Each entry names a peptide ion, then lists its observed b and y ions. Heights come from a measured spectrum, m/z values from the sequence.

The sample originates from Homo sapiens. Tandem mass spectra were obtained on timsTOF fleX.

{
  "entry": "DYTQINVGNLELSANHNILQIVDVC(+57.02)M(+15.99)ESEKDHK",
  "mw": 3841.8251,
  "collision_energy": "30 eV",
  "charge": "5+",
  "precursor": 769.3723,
  "mz": [380.145, 399.199, 508.204, 590.242, 621.288, 639.776, 697.290, 735.331, 746.824, 803.366, 834.399, 867.395, 872.411, 942.448, 998.990, 1005.464, 1055.532, 1118.548, 1119.561, 1179.477, 1393.572, 1505.224],
  "intensity": [58, 44, 81, 47, 100, 47, 56, 46, 61, 65, 74, 85, 32, 73, 67, 50, 39, 52, 37, 37, 38, 36],
  "annotation": ["b3", "y3", "b4", "y9²⁺", "b5", "y10²⁺", "y11²⁺", "b6", "y12²⁺", "y13²⁺", "b7", "y14²⁺", "y7", "b17²⁺", "b18²⁺", "b9", "b19²⁺", "b10", "b20²⁺", "y9", "y11", "y26²⁺"]
}

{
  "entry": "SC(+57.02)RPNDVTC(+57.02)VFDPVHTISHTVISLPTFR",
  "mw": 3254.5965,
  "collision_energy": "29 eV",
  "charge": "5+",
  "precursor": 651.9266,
  "mz": [365.650, 404.171, 415.185, 465.709, 520.288, 545.724, 629.351, 720.404, 730.294, 804.946, 829.362, 833.488, 903.007, 930.410, 932.556, 960.521, 1033.604, 1034.055, 1083.589, 1090.440],
  "intensity": [22, 11, 39, 87, 26, 42, 36, 31, 100, 55, 20, 5, 23, 26, 16, 22, 17, 21, 23, 9],
  "annotation": ["b6²⁺", "b3", "b7²⁺", "b8²⁺", "y4", "b9²⁺", "y11²⁺", "y6", "b6", "y14²⁺", "b7", "y7", "y16²⁺", "b8", "y8", "y17²⁺", "y9", "y18²⁺", "y19²⁺", "b9"]
}

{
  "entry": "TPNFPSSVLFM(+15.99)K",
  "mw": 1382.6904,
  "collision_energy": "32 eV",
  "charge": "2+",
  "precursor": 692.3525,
  "mz": [441.217, 460.219, 554.301, 557.272, 653.369, 827.433, 924.486, 1071.554, 1185.597],
  "intensity": [43, 54, 45, 38, 100, 96, 91, 20, 49],
  "annotation": ["y3", "b4", "y4", "b5", "y5", "y7", "y8", "y9", "y10"]
}

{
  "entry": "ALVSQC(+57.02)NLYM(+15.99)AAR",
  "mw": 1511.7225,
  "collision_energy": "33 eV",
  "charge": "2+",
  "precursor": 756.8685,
  "mz": [464.229, 627.292, 659.318, 740.376, 773.361, 854.419, 1014.450, 1049.508, 1142.508, 1196.544, 1229.540, 1267.581],
  "intensity": [100, 70, 97, 77, 69, 69, 63, 45, 44, 51, 28, 10],
  "annotation": ["y4", "y5", "b6", "y6", "b7", "y7", "y8", "b9", "y9", "b10", "y10", "b11"]
}

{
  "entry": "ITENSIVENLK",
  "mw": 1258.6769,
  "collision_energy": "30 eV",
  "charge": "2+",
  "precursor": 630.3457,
  "mz": [503.282, 545.257, 602.351, 715.435, 757.409, 802.467, 916.510, 1045.552, 1146.600],
  "intensity": [100, 90, 68, 12, 12, 71, 85, 92, 60],
  "annotation": ["y4", "b5", "y5", "y6", "b7", "y7", "y8", "y9", "y10"]
}